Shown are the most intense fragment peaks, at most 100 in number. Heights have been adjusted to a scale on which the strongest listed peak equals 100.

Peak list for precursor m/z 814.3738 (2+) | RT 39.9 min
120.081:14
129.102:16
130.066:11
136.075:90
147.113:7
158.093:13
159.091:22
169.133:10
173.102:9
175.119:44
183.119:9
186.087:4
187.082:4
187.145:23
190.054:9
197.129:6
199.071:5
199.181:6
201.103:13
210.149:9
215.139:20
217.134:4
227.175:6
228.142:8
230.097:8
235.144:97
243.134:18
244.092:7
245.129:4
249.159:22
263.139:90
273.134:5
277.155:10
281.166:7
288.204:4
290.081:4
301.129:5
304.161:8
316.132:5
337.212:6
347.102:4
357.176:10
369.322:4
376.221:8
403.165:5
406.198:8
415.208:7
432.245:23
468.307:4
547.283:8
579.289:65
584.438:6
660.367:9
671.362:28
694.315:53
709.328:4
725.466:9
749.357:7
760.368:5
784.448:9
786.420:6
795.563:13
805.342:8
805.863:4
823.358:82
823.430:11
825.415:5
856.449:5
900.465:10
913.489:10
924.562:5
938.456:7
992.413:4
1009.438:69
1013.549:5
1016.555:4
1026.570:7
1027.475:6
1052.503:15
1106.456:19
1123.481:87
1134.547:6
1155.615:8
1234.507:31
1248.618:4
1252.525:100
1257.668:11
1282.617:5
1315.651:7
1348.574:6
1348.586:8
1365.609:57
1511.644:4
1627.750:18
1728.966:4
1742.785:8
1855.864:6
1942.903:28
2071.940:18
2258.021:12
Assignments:
120.081 → immonium F
136.075 → immonium Y
158.093 → y(1)-NH3
159.091 → immonium W
175.119 → y(1)
215.139 → IE-CO internal
235.144 → a(2)
243.134 → IE internal
244.092 → EN internal
245.129 → b(2)-H2O
249.159 → YI-CO internal
263.139 → b(2)
273.134 → NW-CO internal
277.155 → YI internal
301.129 → NW internal
304.161 → y(2)
357.176 → IEN internal
376.221 → b(3)
406.198 → YIE internal
579.289 → y(4)
694.315 → y(5)
805.342 → y(6)-H2O
805.863 → parent-NH3²⁺
823.358 → y(6)
992.413 → y(7)-NH3
1009.438 → y(7)
1106.456 → y(8)-NH3
1123.481 → y(8)
1234.507 → y(9)-H2O
1252.525 → y(9)
1348.586 → y(10)-NH3
1365.609 → y(10)
1511.644 → y(11)-NH3
Best match: VYIENWEDFQER (confidence 99%)
Bonds covered: 9 of 11
From protein: Signal recognition particle 9 kDa protein (LOC112275648, A9TJC0)
Protein positions: 2-13
Observed mass: 1626.733 Da
Order not shown by the fragments: V1-Y2, F9-Q10
Apparently also in the isolation window: NAWESLDSESERVDEYSLGTR (3+, m/z 815.04): b(2) 186.087, y(7) 825.415, y(14) 1627.750, y(15) 1742.785, y(16) 1855.864, y(17) 1942.903, y(18) 2071.940, y(19) 2258.021

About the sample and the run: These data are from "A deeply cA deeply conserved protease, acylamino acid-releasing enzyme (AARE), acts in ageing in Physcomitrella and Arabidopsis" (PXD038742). Recorded for this sample: organism: Physcomitrella patens. Digestion was done with trypsin. The instrument in this experiment was Q Exactive.